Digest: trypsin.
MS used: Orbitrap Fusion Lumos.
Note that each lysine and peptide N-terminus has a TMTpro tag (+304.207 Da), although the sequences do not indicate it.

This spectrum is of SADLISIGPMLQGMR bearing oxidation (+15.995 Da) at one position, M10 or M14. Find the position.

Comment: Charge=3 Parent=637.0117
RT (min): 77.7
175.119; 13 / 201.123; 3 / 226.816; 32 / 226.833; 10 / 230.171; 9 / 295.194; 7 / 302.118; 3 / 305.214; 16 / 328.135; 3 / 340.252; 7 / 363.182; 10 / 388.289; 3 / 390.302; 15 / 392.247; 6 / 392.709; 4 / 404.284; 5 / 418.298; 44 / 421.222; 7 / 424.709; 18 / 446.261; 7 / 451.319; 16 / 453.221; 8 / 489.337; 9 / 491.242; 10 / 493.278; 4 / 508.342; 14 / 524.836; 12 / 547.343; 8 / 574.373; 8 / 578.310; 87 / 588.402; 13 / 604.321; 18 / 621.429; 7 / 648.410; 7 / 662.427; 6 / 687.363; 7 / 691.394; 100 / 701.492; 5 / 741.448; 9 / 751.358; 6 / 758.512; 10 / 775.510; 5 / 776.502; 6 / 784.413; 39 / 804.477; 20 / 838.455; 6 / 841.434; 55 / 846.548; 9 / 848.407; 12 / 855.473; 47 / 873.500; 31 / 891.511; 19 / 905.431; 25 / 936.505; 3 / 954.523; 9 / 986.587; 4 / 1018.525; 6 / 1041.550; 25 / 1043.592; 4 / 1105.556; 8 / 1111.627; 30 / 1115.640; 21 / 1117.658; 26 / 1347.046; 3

The modification must be on M10, not on M14, to fit y3 at 363.182, y4 at 491.242 and y5 at 604.321. The modification sits at M10, so the peptide is SADLISIGPM[Oxidation]LQGMR.

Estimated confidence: very strong, 99%
Peak labels: 175.12 y1, 201.12 internal-IS, 302.12 internal-GPM[Oxidation], 305.21 tag ion, 363.18 y3, 392.25 b1, 392.71 y7-64^2, 421.22 y8-64^2, 424.71 y7^2, 453.22 y8^2, 491.24 y4, 578.31 b3, 604.32 y5, 687.36 y6-64, 691.39 b4, 751.36 y6, 784.41 y7-64, 804.48 b5, 841.43 y8-64, 848.41 y7, 873.50 b6-18, 891.51 b6, 905.43 y8, 954.52 y9-64, 986.59 b7-18, 1018.53 y9, 1041.55 y10-64, 1043.59 b8-18, 1105.56 y10